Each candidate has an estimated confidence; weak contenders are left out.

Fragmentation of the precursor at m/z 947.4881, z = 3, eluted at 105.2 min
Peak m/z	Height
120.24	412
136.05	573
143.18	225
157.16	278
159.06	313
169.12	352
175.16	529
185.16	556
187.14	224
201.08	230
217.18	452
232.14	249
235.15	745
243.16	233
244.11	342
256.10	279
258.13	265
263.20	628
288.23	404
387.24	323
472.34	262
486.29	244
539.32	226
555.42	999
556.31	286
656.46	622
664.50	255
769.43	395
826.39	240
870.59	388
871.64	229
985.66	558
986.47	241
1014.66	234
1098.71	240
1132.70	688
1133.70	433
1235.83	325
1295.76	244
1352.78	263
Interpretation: ALADTNTVAVSM(+15.99)IGQGYFDTLTPAVLR
Chance of being right: 0.99
Close rivals: none
Modified residues: oxidation on M12; Molecular formula: C125H202N32O41S; Theoretical neutral mass: 2839.4426 Da; Share of listed intensity explained: 64%; Source protein: Glycine dehydrogenase (decarboxylating) (gcvP, A0QYF7); Taxon: Mycolicibacterium smegmatis
Annotation:
F immonium: 120.24
Y immonium: 136.05
a2 or y1-H2O: 157.16
y1: 175.16
b2: 185.16
b3: 256.10
y2: 288.23
y3: 387.24
b5: 472.34
y5: 555.42
y5 isotope: 556.31
y6: 656.46
y14^2 or y7: 769.43
y15^2: 826.39
y8: 870.59
y8 isotope: 871.64
y9: 985.66
y9 isotope: 986.47
y10: 1132.70
y10 isotope: 1133.70
y23^2: 1235.83
y11: 1295.76
y12: 1352.78

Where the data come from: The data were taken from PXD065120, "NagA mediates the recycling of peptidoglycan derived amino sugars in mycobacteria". The sample was prepared from Mycolicibacterium smegmatis. Experimental condition: material: whole cells; medium: Middlebrook 7H9; time: mid-exponential phase (OD600 0.8); genotype: wild type. Enzyme used for proteolysis: trypsin. The peptides were measured on Orbitrap Fusion. Fragment tolerance: 0.5 m/z.